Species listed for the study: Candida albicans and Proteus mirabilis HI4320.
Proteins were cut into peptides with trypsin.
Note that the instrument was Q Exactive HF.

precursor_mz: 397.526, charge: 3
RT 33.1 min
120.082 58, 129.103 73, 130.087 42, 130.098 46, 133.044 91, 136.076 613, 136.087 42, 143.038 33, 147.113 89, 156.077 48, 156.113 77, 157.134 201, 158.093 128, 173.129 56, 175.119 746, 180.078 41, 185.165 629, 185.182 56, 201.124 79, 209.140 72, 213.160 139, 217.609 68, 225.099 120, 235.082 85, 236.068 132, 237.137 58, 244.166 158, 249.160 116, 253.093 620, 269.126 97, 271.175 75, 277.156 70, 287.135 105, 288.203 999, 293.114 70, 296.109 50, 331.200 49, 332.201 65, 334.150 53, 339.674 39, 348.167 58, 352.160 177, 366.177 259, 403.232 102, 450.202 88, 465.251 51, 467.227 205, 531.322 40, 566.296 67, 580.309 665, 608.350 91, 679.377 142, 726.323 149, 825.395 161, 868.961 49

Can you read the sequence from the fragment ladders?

The precursor, m/z 397.526 with charge state 3+, has neutral mass 1189.556 Da.

y ladder, starting at 19.018 for water plus a proton, read from the C-terminus:
y1 175.119: +156.101 = R
y2 288.203: +113.084 = L/I
y3 403.232: +115.029 = D
y4 566.296: +163.064 = Y
y5 726.323: +160.027 = C(+57.02)
y6 825.395: +99.072 = V
Step from the final y ion to the whole peptide (MH+): 365.17 = an unresolved gap

The b series goes from the N-terminus, and its starting value is a proton (1.007):
b? 366.177: +365.170 = an unresolved gap
b? 465.251: +99.074 = V

These singly charged ions give only part of the sequence: {365.170}VC(+57.02)YDLR. Any L could be I.

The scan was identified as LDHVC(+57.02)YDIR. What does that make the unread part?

Gap 365.170 -> LDH (365.170)
Calculated mass 1189.555 Da; observed 1189.556 Da.

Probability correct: 99%
Fragment annotation:
133.044	immonium C(cam)
136.076	immonium Y
158.093	y1-17
175.119	y1
201.124	a2
209.140	internal HV-28
225.099	internal DH-28
237.137	internal HV
253.093	internal DH
271.175	y2-17
288.203	y2
348.167	b3-18
352.160	internal DHV
366.177	b3
403.232	y3
465.251	b4
566.296	y4
726.323	y5
825.395	y6